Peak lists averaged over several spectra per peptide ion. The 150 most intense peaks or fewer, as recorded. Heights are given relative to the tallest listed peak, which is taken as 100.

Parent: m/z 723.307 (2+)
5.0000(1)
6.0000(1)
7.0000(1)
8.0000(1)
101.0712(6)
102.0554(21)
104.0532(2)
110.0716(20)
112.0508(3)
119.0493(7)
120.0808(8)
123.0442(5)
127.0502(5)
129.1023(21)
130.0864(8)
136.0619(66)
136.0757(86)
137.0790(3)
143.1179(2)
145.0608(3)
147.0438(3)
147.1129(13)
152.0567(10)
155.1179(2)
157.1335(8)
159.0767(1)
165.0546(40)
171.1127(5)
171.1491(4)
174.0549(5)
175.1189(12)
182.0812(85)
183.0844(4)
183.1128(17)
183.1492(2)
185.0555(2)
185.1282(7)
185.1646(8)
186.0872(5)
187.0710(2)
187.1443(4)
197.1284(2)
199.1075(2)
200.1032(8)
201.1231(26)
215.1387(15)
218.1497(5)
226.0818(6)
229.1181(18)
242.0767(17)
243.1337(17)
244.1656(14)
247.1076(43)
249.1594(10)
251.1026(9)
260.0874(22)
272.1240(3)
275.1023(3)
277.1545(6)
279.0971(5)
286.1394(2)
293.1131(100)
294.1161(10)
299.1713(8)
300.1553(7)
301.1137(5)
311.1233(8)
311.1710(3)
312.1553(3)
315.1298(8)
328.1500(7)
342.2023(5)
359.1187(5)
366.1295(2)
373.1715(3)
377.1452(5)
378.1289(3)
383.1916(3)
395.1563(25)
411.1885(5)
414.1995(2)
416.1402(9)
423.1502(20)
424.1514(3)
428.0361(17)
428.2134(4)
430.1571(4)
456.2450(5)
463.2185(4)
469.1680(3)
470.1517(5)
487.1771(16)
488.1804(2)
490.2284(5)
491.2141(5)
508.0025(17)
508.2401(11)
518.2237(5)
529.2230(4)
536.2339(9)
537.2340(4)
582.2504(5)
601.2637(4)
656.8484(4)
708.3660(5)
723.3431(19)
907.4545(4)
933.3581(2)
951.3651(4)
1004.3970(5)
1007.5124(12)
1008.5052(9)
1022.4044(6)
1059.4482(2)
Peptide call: GSDYIGDQDAIEY
Posterior probability: 99%
Chemical formula: C62H88N14O26
Protein: Succinate dehydrogenase flavoprotein subunit (sdhA, P0AC41)
Location: 75-87
Organism: Escherichia coli
Identified fragments: y2-H2O = 293.1131; imm Y = 136.0757; y1 = 182.0812; a4 = 395.1563; b3 = 260.0874; imm E = 102.0554; b4 = 423.1502; b3-H2O = 242.0767; a5 = 508.2401; y2-H2O isotope = 294.1161; b5 = 536.2339; int(GDQD) = 416.1402; int(QDA) = 315.1298; y2 = 311.1233; int(DAI) = 300.1553; imm Q = 101.0712; b10 = 1022.4044; b5-H2O = 518.2237; int(GDQ) = 301.1137; b2-H2O = 127.0502; int(DQD) = 359.1187; b10-H2O = 1004.3970; b5 isotope = 537.2340; int(DQDA) = 430.1571; int(QDAI) = 428.2134; y1 isotope = 183.0844; b9 = 951.3651; b2 = 145.0608; imm Y isotope = 137.0790; b4 isotope = 424.1514; b9-H2O = 933.3581; int(IGDQ) = 414.1995; int(IGD) = 286.1394; int(SDY) = 366.1295

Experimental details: The material is from Escherichia coli. Fragmentation was done with HCD.